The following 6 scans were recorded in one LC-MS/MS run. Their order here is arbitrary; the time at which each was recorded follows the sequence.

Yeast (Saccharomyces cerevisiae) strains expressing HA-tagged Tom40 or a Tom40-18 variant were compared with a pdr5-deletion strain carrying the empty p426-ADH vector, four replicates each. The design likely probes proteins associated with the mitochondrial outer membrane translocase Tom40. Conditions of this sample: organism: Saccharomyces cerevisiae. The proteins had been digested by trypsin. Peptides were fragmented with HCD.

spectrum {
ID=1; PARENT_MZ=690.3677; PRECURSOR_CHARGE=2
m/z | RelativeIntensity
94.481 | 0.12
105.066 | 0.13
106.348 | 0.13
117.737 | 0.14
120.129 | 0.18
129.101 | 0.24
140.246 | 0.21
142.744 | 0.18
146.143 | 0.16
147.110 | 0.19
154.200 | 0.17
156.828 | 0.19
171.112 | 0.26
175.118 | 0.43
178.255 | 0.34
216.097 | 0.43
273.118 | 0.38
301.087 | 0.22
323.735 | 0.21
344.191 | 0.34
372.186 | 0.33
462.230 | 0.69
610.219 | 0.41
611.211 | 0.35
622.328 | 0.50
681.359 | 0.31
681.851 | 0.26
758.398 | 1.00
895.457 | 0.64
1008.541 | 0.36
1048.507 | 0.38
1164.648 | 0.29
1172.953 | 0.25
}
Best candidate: SQGVIHPVDDGKK
Probability: 99%
Labelled peaks: y1-H2O at 129.101 | y1 at 147.110 | b2 at 216.097 | b3 at 273.118 | a4 at 344.191 | b4 at 372.186 | b6 at 622.328 | parent-H2O(2+) at 681.359 | parent-NH3(2+) at 681.851 | y7 at 758.398 | y8 at 895.457 | y9 at 1008.541 | b10 at 1048.507 | y11 at 1164.648
RT: 43.7 min

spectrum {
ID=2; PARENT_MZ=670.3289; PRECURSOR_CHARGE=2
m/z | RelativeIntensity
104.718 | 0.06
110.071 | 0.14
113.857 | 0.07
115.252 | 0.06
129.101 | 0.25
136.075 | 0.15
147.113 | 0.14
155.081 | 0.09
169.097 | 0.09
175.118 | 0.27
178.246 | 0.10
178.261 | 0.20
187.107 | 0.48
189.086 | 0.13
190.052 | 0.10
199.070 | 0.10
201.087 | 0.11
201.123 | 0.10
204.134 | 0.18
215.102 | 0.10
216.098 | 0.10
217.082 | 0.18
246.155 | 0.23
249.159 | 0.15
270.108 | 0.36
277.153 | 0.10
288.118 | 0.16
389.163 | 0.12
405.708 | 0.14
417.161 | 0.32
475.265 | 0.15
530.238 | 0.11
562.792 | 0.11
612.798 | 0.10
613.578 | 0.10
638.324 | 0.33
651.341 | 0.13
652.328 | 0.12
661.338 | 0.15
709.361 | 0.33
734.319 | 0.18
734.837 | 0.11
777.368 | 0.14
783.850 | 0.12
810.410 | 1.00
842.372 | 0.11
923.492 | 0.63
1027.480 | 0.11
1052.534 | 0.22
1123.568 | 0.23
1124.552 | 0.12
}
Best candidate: DTAEITAYGKDR
Probability: 99%
Labelled peaks: imm Y at 136.075 | y1 at 175.118 | a2 at 189.086 | b2-H2O at 199.070 | internal AE at 201.087 | b2 at 217.082 | b3-H2O at 270.108 | b3 at 288.118 | a4 at 389.163 | y7(2+) at 405.708 | b4 at 417.161 | y4 at 475.265 | y5 at 638.324 | y6 at 709.361 | y7 at 810.410 | y8 at 923.492 | y9 at 1052.534 | y10 at 1123.568
RT: 58.7 min

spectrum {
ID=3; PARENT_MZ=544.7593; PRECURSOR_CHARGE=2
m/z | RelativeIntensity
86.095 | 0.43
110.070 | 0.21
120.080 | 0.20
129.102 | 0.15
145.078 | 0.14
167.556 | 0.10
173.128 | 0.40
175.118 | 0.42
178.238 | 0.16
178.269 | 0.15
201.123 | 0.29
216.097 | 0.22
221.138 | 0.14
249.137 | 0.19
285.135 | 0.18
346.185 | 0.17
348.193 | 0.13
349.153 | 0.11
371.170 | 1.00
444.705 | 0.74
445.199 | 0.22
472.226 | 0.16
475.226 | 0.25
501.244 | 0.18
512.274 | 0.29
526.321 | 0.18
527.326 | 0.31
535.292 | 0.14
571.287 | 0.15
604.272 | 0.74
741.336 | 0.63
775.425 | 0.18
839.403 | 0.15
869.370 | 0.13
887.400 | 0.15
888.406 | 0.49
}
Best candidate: SLFHEEGNR
Probability: 99%
Labelled peaks: imm L/I at 86.095 | imm H at 110.070 | imm F at 120.080 | a2 at 173.128 | y1 at 175.118 | b2 at 201.123 | internal FH at 285.135 | y3 at 346.185 | b3 at 348.193 | y6(2+) at 371.170 | y7(2+) at 444.705 | y4 at 475.226 | y8(2+) at 501.244 | y5 at 604.272 | y6 at 741.336 | y7 at 888.406
RT: 56.2 min

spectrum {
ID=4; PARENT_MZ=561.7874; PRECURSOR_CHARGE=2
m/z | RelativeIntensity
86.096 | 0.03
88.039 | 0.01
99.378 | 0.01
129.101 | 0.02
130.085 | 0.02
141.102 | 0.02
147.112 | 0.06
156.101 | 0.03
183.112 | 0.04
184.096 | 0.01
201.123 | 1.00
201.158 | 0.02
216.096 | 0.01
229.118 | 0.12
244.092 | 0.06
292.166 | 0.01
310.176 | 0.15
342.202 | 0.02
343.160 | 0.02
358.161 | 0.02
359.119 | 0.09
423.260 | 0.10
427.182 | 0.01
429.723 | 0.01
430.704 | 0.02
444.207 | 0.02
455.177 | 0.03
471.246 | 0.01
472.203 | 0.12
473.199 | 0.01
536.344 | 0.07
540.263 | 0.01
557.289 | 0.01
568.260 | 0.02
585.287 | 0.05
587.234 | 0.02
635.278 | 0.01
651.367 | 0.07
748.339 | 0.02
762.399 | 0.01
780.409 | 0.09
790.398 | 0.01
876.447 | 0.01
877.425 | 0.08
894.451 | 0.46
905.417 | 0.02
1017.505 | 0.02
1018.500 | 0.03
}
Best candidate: DINEDILYK
Probability: 99%
Labelled peaks: imm L/I at 86.096 | a1 at 88.039 | y1-H2O at 129.101 | y1-NH3 at 130.085 | y1 at 147.112 | a2 at 201.123 | internal NE-CO at 216.096 | b2 at 229.118 | internal NE at 244.092 | y2-H2O at 292.166 | y2 at 310.176 | internal DIL at 342.202 | b3 at 343.160 | internal EDI at 358.161 | internal NED at 359.119 | y3 at 423.260 | a4 at 444.207 | b4-NH3 at 455.177 | internal EDIL at 471.246 | b4 at 472.203 | y4 at 536.344 | b5 at 587.234 | y5 at 651.367 | y6-H2O at 762.399 | y6 at 780.409 | y7-H2O at 876.447 | y7-NH3 at 877.425 | y7 at 894.451
RT: 80.9 min

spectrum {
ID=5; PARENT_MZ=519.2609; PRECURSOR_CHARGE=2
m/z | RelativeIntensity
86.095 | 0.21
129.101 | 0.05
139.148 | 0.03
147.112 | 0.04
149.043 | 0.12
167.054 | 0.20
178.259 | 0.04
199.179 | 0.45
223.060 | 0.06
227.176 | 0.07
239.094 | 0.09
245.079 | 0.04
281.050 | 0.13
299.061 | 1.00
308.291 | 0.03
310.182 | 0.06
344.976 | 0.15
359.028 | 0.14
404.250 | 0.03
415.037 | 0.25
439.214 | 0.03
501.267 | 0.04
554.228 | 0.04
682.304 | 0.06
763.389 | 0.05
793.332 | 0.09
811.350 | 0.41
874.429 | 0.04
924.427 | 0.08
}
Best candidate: LIEQDEYK
Probability: 99%
Labelled peaks: imm L/I at 86.095 | y1-H2O at 129.101 | y1 at 147.112 | a2 at 199.179 | b2 at 227.176 | y2 at 310.182 | y3 at 439.214 | y5 at 682.304 | y6-H2O at 793.332 | y6 at 811.350 | y7 at 924.427
RT: 57.0 min

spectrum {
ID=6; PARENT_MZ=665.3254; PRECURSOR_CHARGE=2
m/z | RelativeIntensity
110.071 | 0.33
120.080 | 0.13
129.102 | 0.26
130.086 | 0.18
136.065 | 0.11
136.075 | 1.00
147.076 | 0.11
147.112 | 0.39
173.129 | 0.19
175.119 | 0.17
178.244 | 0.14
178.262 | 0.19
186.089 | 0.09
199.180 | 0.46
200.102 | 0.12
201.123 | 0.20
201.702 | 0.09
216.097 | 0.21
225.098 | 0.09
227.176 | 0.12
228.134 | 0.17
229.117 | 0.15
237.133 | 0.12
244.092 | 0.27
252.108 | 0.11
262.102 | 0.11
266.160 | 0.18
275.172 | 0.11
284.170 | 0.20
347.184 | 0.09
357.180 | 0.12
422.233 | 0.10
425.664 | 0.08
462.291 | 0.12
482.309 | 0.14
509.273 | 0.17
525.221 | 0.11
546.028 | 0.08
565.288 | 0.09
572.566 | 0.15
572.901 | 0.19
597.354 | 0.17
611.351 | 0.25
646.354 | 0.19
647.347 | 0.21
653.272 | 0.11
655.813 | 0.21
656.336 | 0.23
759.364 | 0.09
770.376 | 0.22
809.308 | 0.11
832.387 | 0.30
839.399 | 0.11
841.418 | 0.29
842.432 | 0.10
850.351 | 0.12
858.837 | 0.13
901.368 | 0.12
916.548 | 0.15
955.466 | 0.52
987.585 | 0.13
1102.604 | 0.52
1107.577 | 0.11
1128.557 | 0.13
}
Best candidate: SSSINANFSFQK
Probability: 99%
Labelled peaks: imm F at 120.080 | y1-H2O at 129.102 | y1-NH3 at 130.086 | a2 at 147.076 | y1 at 147.112 | b3-H2O at 244.092 | b3 at 262.102 | y2 at 275.172 | b4-H2O at 357.180 | y3 at 422.233 | y4 at 509.273 | y5 at 656.336 | y6 at 770.376 | y7 at 841.418 | y8 at 955.466
Apparently also in the isolation window: IIDAGAQVVLTTK (2+, m/z 664.89): b2 at 227.176 | y4 at 462.291 | y9 at 916.548 | y10 at 987.585 | y11 at 1102.604
RT: 77.3 min